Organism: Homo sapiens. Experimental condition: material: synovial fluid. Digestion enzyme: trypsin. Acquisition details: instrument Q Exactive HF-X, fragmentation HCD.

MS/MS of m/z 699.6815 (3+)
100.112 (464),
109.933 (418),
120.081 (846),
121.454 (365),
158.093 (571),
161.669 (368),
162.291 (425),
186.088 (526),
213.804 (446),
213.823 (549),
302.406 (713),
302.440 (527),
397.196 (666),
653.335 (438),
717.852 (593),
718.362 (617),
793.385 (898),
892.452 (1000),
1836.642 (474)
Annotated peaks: b7 793.39, b7^2 397.20, b8 +V 892.45, b13^2 717.85, internal-NA-CO 158.09, internal-NA 186.09, imm(F) 120.08
Candidates:
1) LGEHNIEVLEGNEQFINAA (tentative)
Precursor neutral mass: 2096.023 Da